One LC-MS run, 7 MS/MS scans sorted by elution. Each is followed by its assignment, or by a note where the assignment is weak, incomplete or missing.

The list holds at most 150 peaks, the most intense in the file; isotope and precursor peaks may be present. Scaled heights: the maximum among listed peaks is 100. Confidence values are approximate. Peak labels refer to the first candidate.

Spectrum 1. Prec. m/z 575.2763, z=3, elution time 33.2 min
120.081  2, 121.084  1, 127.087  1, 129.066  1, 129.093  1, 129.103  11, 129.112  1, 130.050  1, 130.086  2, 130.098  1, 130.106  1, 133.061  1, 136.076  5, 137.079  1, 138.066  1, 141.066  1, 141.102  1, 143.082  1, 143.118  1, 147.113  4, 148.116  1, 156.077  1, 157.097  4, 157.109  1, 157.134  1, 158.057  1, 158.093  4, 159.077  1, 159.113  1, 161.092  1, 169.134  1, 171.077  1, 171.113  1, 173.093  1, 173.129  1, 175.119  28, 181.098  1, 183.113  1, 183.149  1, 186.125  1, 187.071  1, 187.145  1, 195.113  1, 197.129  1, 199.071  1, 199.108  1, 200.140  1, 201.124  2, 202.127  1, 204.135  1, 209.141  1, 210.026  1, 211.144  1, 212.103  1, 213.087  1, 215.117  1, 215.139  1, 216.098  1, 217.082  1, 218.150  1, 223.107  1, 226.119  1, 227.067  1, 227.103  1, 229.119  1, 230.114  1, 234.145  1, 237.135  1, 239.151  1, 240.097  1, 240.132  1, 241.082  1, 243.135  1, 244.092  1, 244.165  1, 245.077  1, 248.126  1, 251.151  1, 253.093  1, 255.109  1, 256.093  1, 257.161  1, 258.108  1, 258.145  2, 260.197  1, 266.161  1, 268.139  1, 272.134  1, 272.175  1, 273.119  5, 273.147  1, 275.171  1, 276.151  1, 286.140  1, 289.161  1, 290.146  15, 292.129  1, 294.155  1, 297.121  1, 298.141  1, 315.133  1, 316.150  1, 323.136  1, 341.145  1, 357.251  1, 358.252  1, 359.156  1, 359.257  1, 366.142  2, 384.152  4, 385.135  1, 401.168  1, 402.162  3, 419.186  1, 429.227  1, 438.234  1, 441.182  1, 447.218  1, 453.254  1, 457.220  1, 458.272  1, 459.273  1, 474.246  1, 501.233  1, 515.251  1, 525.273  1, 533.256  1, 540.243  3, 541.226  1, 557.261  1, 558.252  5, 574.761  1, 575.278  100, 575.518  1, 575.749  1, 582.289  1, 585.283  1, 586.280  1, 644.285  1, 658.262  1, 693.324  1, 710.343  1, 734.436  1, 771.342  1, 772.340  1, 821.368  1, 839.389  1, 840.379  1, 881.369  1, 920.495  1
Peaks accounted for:
  129.103 y1-H2O
  136.076 immonium Y
  147.113 y1
  130.086 y1-NH3
  258.145 y2-NH3
  237.135 b2
  582.289 y5
  771.342 b7
  209.141 a2
  457.220 b4
  585.283 b5
  257.161 y2-H2O
  275.171 y2
  693.324 y6-NH3
  839.389 y7
  266.161 a3
  137.079 immonium Y 13C
  294.155 b3
  429.227 a4
  772.340 b7 13C
  710.343 y6
  438.234 y3
  525.273 y4
  148.116 y1 13C
  586.280 b5 13C
Suggested sequence: HVGYQEGIEQGSYQK picked at isotope +1
Reliability: 0.90
Lower-ranked matches: none close
Chemical formula: C75H111N21O26; Backbone bonds with an ion: 12 of 14; Organism: Treponema denticola

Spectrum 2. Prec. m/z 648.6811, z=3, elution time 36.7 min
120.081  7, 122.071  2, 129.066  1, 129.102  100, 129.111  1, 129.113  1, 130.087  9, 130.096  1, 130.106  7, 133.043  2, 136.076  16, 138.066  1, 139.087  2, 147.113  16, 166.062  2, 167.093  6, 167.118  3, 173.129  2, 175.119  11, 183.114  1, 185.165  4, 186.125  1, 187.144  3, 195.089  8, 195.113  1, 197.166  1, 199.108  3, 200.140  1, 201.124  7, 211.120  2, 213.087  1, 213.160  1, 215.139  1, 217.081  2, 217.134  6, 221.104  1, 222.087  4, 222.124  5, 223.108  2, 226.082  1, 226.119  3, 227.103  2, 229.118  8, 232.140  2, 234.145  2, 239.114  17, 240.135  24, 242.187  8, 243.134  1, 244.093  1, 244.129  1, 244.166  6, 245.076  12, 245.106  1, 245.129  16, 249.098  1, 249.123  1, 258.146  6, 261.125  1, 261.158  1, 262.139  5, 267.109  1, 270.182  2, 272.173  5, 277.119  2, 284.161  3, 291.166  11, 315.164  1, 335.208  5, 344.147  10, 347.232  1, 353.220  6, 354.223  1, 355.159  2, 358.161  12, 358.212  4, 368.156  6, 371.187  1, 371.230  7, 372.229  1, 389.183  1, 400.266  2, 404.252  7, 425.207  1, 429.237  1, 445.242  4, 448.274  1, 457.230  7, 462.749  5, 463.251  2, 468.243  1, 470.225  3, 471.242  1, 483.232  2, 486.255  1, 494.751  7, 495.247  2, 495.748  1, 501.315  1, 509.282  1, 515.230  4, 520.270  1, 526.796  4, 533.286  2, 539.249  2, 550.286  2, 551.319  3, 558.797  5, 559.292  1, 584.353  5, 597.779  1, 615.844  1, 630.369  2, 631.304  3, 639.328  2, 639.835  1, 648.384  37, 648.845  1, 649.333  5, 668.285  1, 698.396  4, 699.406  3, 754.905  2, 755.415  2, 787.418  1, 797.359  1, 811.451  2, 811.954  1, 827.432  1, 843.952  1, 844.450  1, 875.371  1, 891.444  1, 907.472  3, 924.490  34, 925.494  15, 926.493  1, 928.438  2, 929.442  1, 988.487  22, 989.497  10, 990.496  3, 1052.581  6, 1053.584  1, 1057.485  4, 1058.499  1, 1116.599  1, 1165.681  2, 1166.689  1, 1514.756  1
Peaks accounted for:
  924.490 y8-CH4SO
  240.135 b2-H2O
  988.487 y8
  925.494 y8-CH4SO 13C
  175.119 y1
  989.497 y8 13C
  494.751 y8^2
  371.230 b3
  1052.581 y9-CH4SO
  258.146 b2
  353.220 b3-H2O
  462.749 y8-CH4SO^2
  272.173 y2
  558.797 y9^2
  584.353 y5-CH4SO
  698.396 y6-CH4SO
  526.796 b9^2
  990.496 y8 13C2
  463.251 y8-CH4SO^2 13C
  400.266 y3
  550.286 y9-NH3^2
  501.315 y4
  468.243 b4-H2O
  926.493 y8-CH4SO 13C2
  129.113 immonium R
  1053.584 y9-CH4SO 13C
  827.432 b14-H2O^2
  1116.599 y9
  891.444 y7
  486.255 b4
  354.223 b3-H2O 13C
Suggested sequence: EKLDEVLKPENM(ox)TKPR picked at isotope +1
Reliability: 0.98
Lower-ranked matches: none close
Chemical formula: C83H143N23O28S; Backbone bonds with an ion: 10 of 15; Organism: Treponema denticola

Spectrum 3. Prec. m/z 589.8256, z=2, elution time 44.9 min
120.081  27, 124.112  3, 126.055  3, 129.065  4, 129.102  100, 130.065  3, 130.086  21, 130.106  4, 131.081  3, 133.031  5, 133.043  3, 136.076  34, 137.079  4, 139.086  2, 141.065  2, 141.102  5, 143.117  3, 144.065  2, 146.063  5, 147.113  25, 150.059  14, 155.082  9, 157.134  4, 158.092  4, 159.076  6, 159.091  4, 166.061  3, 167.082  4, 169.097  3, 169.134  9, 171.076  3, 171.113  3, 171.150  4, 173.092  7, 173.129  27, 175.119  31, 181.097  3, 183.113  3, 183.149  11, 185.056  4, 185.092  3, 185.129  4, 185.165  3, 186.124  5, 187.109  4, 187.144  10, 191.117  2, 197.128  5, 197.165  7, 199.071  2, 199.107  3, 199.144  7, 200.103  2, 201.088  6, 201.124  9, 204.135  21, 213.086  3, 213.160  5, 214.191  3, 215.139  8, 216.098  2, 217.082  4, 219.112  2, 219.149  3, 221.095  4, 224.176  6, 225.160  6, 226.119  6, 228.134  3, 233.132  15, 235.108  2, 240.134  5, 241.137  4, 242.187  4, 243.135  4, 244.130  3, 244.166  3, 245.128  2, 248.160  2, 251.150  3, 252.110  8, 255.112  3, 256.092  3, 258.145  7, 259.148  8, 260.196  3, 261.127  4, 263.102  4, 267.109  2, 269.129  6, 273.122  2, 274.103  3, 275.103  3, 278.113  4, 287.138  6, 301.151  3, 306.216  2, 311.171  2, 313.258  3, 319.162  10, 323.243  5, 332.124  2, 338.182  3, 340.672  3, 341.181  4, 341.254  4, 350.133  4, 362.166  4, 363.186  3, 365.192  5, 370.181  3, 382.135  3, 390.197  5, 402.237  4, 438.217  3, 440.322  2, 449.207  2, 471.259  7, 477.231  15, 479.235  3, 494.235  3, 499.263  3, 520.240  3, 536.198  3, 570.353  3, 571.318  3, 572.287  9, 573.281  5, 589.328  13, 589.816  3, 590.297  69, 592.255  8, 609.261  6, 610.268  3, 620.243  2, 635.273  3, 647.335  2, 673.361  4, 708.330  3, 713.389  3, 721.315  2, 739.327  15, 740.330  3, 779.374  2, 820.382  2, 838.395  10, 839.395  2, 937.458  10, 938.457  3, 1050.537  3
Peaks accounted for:
  129.102 y1-H2O
  120.081 immonium F
  147.113 y1
  204.135 y2
  130.086 y1-NH3
  477.231 y5
  739.327 y7
  319.162 y3
  937.458 y9
  838.395 y8
  592.255 y6
  225.160 b2-NH3
  224.176 b2-H2O
  390.197 y4
  323.243 b3-H2O
  186.124 y2-H2O
  242.187 b2
  130.106 y1-H2O 13C
  341.254 b3
  350.133 internal FDS
  187.109 y2-NH3
  313.258 a3
  740.330 y7 13C
  938.457 y9 13C
  214.191 a2
  301.151 y3-H2O
  256.092 internal DSA-H2O
  274.103 internal DSA
  440.322 b4
  839.395 y8 13C
  721.315 y7-H2O
  820.382 y8-H2O
  332.124 internal FDS-H2O
  449.207 internal VFDS
Suggested sequence: KLVVFDSADGK
Reliability: 0.99
Lower-ranked matches: none close
Chemical formula: C53H87N13O17; Backbone bonds with an ion: 9 of 10; Organism: Treponema denticola

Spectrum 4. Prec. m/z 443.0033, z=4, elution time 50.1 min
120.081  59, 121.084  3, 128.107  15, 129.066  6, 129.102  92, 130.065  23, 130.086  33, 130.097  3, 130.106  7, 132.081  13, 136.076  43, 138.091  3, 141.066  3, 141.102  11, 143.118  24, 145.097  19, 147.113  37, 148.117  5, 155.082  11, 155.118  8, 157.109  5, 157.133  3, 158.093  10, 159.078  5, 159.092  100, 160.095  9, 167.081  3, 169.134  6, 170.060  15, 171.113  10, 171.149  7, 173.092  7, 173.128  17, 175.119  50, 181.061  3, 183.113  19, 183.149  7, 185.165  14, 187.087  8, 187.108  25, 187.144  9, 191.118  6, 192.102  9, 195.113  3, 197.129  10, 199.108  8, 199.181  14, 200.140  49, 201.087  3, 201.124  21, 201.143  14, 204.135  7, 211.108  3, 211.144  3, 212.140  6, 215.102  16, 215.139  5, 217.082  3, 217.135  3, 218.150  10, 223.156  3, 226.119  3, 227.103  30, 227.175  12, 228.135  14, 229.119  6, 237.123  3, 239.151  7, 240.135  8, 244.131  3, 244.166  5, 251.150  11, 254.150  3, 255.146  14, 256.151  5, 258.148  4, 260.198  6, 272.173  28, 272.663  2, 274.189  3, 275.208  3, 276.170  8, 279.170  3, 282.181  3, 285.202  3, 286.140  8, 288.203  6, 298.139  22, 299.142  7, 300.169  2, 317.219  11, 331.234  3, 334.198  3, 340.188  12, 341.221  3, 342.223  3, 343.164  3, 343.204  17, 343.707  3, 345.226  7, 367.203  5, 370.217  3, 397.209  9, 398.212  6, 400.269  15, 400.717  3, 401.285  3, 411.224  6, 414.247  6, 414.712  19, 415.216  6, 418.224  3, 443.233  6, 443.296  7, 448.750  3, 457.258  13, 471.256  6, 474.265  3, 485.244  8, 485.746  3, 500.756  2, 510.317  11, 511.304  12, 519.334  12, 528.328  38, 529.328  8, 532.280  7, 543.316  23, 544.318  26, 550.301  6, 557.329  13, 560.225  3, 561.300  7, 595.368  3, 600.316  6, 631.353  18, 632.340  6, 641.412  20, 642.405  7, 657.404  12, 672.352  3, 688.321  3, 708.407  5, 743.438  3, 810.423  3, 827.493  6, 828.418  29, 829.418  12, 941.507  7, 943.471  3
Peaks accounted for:
  159.092 immonium W
  175.119 y1
  528.328 y4
  828.418 b7
  272.173 y2
  641.412 y5
  414.712 b7^2
  400.269 y3
  255.146 y2-NH3
  829.418 b7 13C
  511.304 y4-NH3
  510.317 y4-H2O
  158.093 y1-NH3
  160.095 immonium W 13C
  286.140 internal GLD
  529.328 y4 13C
  941.507 b8
  600.316 b5
  415.216 b7^2 13C
  414.247 b3
  827.493 y6
  471.256 b8^2
  157.109 y1-H2O
  256.151 y2-NH3 13C
  810.423 b7-H2O
  285.202 b2
Suggested sequence: RKEEGLDLWIQKPR picked at isotope +1
Reliability: 0.99
Lower-ranked matches: none close
Chemical formula: C79H130N24O22; Backbone bonds with an ion: 10 of 13; Organism: Treponema denticola

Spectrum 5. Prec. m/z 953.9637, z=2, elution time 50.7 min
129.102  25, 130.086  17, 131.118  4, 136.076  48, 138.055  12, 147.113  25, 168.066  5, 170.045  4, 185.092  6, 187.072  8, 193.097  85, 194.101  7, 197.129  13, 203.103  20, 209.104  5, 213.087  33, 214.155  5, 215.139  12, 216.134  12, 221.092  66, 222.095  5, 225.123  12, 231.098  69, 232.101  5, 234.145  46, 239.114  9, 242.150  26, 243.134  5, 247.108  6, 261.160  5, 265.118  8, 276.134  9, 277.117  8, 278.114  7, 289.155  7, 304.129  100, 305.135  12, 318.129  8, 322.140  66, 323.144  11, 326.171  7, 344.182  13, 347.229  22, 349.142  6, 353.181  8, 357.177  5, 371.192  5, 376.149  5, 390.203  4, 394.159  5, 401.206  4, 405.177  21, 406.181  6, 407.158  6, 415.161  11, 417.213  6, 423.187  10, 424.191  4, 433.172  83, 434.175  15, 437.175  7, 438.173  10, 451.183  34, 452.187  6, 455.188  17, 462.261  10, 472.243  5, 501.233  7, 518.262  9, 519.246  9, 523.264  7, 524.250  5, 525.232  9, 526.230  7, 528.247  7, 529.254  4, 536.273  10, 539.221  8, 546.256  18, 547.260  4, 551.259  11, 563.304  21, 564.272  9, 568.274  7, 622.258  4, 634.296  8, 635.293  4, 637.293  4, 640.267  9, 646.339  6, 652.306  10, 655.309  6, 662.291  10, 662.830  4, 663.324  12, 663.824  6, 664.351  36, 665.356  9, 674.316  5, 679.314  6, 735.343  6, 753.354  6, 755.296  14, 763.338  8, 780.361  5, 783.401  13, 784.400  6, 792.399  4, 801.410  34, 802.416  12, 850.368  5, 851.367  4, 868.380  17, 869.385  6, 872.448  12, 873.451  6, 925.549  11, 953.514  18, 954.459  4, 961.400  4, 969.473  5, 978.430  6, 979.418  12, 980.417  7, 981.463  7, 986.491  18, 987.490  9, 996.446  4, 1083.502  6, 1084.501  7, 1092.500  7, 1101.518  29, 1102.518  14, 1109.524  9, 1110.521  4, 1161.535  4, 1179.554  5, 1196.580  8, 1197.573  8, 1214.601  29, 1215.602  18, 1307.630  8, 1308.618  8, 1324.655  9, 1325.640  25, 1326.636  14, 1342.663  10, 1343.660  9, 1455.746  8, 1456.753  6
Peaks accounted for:
  304.129 b3-H2O
  193.097 a2
  433.172 b4-H2O
  231.098 internal TE
  322.140 b3
  221.092 b2
  136.076 immonium Y
  234.145 y2
  664.351 y6
  801.410 y7
  451.183 b4
  213.087 internal TE-H2O
  1214.601 y11
  1101.518 y10
  242.150 internal IQ
  129.102 y1-H2O
  1325.640 y12-NH3
  147.113 y1
  347.229 y3
  563.304 y5
  203.103 internal TT
  986.491 y9
  546.256 b5-H2O
  1215.602 y11 13C
  455.188 internal HTTD
  130.086 y1-NH3
  434.175 b4-H2O 13C
  1102.518 y10 13C
  1326.636 y12-NH3 13C
  344.182 internal TEI
  783.401 y7-H2O
  215.139 internal EI-CO
  802.416 y7 13C
  663.324 y12-NH3^2
  225.123 internal EI-H2O
  216.134 y2-H2O
  872.448 y8
  305.135 b3-H2O 13C
  323.144 internal NAH
  551.259 y10^2
  1342.663 y12
  536.273 a5
  423.187 a4
  462.261 y4
  438.173 internal DNAH
  1343.660 y12 13C
  665.356 y6 13C
  239.114 internal HT
  1324.655 y12-H2O
  987.490 y9 13C
  564.272 b5
  1197.573 y11-NH3
  318.129 internal TTD
  353.181 internal EIQ-H2O
  1196.580 y11-H2O
  1455.746 y13
  265.118 internal YT
  194.101 a2 13C
  1084.501 y10-NH3
  326.171 internal TEI-H2O
  1456.753 y13 13C
  1083.502 y10-H2O
  247.108 internal YT-H2O
  185.092 internal TT-H2O
  784.400 y7-H2O 13C
  873.451 y8 13C
  646.339 y6-H2O
  452.187 b4 13C
  663.824 y12-NH3^2 13C
  969.473 y9-NH3
  214.155 internal IQ-CO
  222.095 b2 13C
  674.316 b6-H2O
  472.243 internal TEIQ
  376.149 internal YTE-H2O
  357.177 internal QLD
  209.104 internal AH
  371.192 internal EIQ
  394.159 internal YTE
  232.101 internal TE 13C
  243.134 internal EI
  662.830 y12-H2O^2
  424.191 internal NAHT
  547.260 b5-H2O 13C
Suggested sequence: GYTEIQLDNAHTTDLSK picked at isotope +1
Reliability: 0.99
Lower-ranked matches: none close
Chemical formula: C81H128N22O31; Backbone bonds with an ion: 15 of 16; Organism: Treponema denticola

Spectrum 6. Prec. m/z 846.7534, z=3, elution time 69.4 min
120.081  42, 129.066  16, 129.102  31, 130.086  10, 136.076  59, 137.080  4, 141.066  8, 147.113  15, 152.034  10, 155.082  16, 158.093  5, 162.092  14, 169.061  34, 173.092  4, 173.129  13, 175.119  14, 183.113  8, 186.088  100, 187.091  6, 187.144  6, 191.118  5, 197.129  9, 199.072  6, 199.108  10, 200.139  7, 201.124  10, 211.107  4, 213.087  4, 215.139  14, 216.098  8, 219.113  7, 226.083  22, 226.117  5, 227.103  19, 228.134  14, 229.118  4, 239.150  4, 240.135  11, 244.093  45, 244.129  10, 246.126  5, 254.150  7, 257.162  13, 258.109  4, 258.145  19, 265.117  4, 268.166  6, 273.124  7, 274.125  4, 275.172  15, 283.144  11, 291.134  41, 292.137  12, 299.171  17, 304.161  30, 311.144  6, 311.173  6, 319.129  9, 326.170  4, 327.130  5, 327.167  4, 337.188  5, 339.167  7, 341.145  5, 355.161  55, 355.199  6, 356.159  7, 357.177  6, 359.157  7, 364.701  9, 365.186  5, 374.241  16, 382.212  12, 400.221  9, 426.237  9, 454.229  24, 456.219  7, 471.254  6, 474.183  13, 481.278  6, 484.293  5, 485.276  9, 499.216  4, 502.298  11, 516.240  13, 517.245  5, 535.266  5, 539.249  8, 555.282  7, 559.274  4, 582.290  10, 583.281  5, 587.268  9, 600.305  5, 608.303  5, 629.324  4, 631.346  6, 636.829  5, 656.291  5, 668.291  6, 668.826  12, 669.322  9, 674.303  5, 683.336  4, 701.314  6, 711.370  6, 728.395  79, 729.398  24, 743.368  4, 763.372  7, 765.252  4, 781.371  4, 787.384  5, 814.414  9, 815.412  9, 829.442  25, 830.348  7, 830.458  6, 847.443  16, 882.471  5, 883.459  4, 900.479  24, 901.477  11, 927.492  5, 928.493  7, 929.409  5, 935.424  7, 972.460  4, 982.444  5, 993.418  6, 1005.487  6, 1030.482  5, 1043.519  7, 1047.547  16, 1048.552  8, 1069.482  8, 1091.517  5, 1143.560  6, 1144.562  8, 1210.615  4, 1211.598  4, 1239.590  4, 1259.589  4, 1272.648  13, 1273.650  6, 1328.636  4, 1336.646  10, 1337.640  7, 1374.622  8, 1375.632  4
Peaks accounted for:
  186.088 b2
  728.395 y6
  136.076 immonium Y
  355.161 internal PEQ
  120.081 immonium F
  169.061 b2-NH3
  129.102 y1-H2O
  829.442 y7
  900.479 y8
  454.229 internal PEQV
  729.398 y6 13C
  258.145 y2-NH3
  299.171 b3
  1047.547 y9
  374.241 y3
  147.113 y1
  275.172 y2
  257.162 y2-H2O
  382.212 b4-H2O
  502.298 y4
  901.477 y8 13C
  130.086 y1-NH3
  582.290 internal PEQVQ
  364.701 y6^2
  485.276 y4-NH3
  400.221 b4
  1048.552 y9 13C
  359.157 internal DKD
  339.167 internal EQV-H2O
  631.346 y5
  187.091 b2 13C
  711.370 y6-NH3
  357.177 internal EQV
  481.278 b5-H2O
  600.305 b11^2
  882.471 y8-H2O
  158.093 a2
  883.459 y8-NH3
  1210.615 y10
  1328.636 b12
  137.080 immonium Y 13C
Suggested sequence: GQLTVNDKDIN(deam)EYFATPEQVQK
Reliability: 0.65
Lower-ranked matches: GQLTVN(deam)DKDINEYFATPEQVQK (0.20)
Positional isomers that this scan does not fully resolve.
Organism: Treponema denticola

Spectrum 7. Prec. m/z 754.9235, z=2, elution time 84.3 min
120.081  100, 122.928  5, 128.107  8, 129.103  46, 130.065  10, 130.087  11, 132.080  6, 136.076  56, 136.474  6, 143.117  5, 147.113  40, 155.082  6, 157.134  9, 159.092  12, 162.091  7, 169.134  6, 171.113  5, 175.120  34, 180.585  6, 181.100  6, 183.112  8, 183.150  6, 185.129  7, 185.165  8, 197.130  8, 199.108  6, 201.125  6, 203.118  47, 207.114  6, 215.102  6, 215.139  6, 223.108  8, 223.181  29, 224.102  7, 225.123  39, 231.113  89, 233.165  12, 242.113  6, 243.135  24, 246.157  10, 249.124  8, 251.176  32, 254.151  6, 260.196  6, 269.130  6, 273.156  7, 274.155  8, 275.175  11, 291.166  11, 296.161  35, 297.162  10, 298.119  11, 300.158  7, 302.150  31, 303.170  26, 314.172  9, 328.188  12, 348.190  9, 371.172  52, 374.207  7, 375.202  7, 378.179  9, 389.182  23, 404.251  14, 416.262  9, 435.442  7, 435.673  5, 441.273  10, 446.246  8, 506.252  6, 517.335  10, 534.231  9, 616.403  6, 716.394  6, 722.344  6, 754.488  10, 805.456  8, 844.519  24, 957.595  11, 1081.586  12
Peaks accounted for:
  120.081 immonium F
  231.113 b2
  136.076 immonium Y
  371.172 b4-H2O
  203.118 a2
  129.103 y1-H2O
  147.113 y1
  302.150 b3
  844.519 y8
  389.182 b4
  404.251 y4
  328.188 internal IDV
  130.087 y1-NH3
  291.166 y3
  957.595 y9
  441.273 internal IIDV
  517.335 y5
  534.231 b5-H2O
  274.155 a3
  273.156 y3-H2O
  616.403 y6
  215.102 internal DV
  171.113 internal LG
  143.117 internal LG-CO
Suggested sequence: (+26)-FGASYIIDVLLGSK
Reliability: 0.90
Lower-ranked matches: none close
Backbone bonds with an ion: 10 of 13; Organism: Treponema denticola

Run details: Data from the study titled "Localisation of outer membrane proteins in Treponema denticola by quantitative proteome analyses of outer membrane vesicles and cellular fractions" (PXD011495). Biological source: Treponema denticola ATCC 35405. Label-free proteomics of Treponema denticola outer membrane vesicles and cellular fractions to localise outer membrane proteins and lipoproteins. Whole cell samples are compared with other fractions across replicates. The sample: strain: ATCC 35405. Digestion: trypsin. Measured on Q Exactive (HCD).